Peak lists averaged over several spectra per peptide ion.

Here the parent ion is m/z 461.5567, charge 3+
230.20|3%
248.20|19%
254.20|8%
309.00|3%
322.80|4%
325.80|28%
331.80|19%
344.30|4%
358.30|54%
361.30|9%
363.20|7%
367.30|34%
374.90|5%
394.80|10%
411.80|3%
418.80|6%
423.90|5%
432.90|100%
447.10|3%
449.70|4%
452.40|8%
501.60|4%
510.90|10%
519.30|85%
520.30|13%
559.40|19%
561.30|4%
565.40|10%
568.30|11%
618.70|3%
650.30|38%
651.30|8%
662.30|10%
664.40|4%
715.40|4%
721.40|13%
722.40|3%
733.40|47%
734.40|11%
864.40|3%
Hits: {"RPC[Carbamidomethyl]FTAMGVDTK": "99%"}
Modifications: carbamidomethylation on C3
Matched intensity: 92%
Bonds covered: 7 of 11
Protein's organism: Gallus gallus
Order not shown by the fragments: R1-P2, C3-F4, G8-V9, T11-K12
Peak labels:
m/z 248.20: y2
m/z 363.20: y3
m/z 519.30: y5
m/z 650.30: y6
m/z 325.80: y6(2+)
m/z 721.40: y7
m/z 361.30: y7(2+)
m/z 411.80: y8(2+)
m/z 565.40: y10(2+)
m/z 254.20: b2
m/z 561.30: b4
m/z 662.30: b5
m/z 331.80: b5(2+)
m/z 733.40: b6
m/z 367.30: b6(2+)
m/z 864.40: b7
m/z 432.90: b7(2+)
m/z 510.90: b9(2+)
m/z 568.30: b10(2+)
m/z 230.20: y2-18
m/z 715.40: b6-18
m/z 358.30: b6-18(2+)
m/z 423.90: b7-18(2+)
m/z 452.40: b8-18(2+)
m/z 559.40: b10-18(2+)
m/z 520.30: y5 iso1
m/z 651.30: y6 iso1
m/z 722.40: y7 iso1
m/z 734.40: b6 iso1

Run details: organism=Gallus gallus. Fragmentation was carried out by CID. Low-resolution MS/MS; allow 0.5 m/z on fragment masses.